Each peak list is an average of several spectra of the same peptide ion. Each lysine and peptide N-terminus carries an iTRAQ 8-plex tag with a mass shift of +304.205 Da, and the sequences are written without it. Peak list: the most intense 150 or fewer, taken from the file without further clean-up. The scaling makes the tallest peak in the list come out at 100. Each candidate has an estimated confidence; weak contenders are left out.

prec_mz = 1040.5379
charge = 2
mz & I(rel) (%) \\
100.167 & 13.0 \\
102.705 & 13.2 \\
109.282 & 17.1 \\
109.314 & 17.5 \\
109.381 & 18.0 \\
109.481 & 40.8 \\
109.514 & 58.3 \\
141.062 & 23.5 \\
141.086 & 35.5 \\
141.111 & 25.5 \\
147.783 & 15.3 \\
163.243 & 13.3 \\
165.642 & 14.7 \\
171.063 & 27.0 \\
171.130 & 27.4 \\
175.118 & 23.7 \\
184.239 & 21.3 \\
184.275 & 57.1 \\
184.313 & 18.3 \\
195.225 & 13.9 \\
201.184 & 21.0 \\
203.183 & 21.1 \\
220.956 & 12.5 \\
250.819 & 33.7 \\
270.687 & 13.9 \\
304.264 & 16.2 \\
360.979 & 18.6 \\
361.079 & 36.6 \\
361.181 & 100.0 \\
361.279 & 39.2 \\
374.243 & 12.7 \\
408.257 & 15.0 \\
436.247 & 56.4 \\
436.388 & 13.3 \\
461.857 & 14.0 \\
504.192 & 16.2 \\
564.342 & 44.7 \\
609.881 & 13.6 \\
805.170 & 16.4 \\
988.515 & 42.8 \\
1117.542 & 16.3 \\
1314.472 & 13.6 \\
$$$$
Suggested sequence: MVAELDEPVEQNFVR 0.90
Mods: only the fixed ones | Intensity explained: 14% | Protein match: Magnesium-chelatase subunit ChlH, chloroplastic (CHLH, Q9FNB0) | Protein positions: 1107-1121
Fragment matches: y1 175.118 | a1 408.257 | b1 436.247 | y8 988.515 | y9 1117.542

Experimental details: The biological source of the sample is Arabidopsis thaliana. Ion dissociation was performed by HCD.